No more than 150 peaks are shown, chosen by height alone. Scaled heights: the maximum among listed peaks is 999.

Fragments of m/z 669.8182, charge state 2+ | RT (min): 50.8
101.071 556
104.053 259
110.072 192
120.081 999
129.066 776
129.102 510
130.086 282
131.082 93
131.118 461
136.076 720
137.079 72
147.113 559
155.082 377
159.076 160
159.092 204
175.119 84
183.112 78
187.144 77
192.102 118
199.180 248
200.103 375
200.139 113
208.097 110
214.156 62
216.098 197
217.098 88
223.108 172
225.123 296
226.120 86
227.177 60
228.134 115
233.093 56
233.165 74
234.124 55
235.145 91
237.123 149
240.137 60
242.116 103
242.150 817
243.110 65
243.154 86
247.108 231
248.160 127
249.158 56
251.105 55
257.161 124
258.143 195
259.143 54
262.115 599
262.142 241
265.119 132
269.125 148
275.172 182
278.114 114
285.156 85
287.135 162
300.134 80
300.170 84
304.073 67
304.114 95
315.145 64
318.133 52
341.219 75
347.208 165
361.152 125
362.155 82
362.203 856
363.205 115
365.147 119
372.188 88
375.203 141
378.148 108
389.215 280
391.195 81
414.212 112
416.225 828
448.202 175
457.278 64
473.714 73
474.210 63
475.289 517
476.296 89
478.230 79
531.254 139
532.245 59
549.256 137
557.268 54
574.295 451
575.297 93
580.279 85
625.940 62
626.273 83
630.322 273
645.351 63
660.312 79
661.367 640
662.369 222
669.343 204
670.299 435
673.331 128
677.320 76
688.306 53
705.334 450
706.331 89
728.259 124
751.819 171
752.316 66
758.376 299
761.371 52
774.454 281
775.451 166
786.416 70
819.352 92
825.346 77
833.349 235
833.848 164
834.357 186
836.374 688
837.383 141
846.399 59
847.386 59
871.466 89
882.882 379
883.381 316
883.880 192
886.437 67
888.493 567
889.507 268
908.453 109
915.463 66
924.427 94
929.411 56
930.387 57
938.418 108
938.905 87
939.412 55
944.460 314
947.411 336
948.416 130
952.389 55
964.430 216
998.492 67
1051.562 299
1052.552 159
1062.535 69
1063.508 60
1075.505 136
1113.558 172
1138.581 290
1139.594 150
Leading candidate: GGFLQMMGQNQK 99%
Elemental formula: C56H91N17O17S2
Explained intensity: 27%
Peaks accounted for: Imm-Q = 101.071; Imm-M = 104.053; Imm-F = 120.081; y1-H2O = 129.102; y1-NH3 = 130.086; y1 = 147.113; a3 = 234.124; y2-H2O = 257.161; y2-NH3 = 258.143; b3 = 262.115; y2 = 275.172; a4 = 347.208; y3-NH3 = 372.188; b4 = 375.203; y3 = 389.215; y8-NH3^2 = 474.210; y5-NH3 = 557.268; y5 = 574.295; y5 iso1 = 575.297; y6-NH3 = 688.306; y6 = 705.334; y7-NH3 = 819.352; y7 = 836.374; y7 iso1 = 837.383; y8-NH3 = 947.411; y8-NH3 iso1 = 948.416; y8 = 964.430

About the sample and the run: The sample is from Maribacter sp. MAR_2009_72. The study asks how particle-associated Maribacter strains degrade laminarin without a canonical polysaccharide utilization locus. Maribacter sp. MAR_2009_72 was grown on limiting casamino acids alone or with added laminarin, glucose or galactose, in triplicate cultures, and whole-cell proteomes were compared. Experimental condition: strain: MAR_2009_72 (DSM 29384); material: cells; medium: HaHa_100V with 0.3 g/L casamino acids; treatment: galactose; dose: 2 g/L; time: harvest at OD600 0.25. Protein digestion was performed with trypsin. Instrument and fragmentation method: Q Exactive HF, HCD.